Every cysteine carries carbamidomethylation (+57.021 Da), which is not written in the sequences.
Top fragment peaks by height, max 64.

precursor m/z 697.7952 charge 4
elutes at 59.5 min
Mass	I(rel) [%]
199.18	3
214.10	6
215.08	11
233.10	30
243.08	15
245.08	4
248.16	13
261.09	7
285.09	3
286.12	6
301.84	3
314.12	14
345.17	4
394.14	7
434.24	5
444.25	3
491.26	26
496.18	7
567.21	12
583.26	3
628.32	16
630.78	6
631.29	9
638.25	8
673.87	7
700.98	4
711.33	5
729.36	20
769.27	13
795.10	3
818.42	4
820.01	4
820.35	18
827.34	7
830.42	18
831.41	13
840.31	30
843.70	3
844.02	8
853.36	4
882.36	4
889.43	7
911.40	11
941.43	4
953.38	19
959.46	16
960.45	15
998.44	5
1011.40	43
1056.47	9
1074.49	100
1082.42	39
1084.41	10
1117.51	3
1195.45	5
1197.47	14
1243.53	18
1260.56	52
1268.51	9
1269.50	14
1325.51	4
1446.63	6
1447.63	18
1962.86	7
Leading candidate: EMAGGDEHASDIEWWDETTHGWTK (prob. 90%)
Modifications: none
Monoisotopic mass: 2787.1507 Da
Explained intensity: 47%
Protein: Glucose-methanol-choline oxidoreductase C-terminal domain-containing protein (SMACR_03855, A0A8S9A519)
Protein's organism: Sordaria macrospora
Observed mass: 2787.152 Da
Order not shown by the fragments: E1-M2, A3-E13, T23-K24
Marked peaks: a2 at 233.10 | b2-H2O at 243.08 | internal DE at 245.08 | y2 at 248.16 | b2 at 261.09 | b3-H2O at 314.12 | y3 at 434.24 | y4 at 491.26 | y5 at 628.32 | y10 2+ at 630.78 | y10 2+ iso1 at 631.29 | y6 at 729.36 | y7 at 830.42 | y8 at 959.46 | y9-H2O at 1056.47 | y9 at 1074.49 | y10-NH3 at 1243.53 | y10 at 1260.56 | y11 at 1446.63

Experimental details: Organism: Sordaria macrospora. Sample details: strain: R19027 (wild type); genotype: wild type; genome: PRJNA391581; material: mycelium; time: 7 days; medium: BMM liquid medium; method: trypsin digestion, pH 8. Cleaved with trypsin.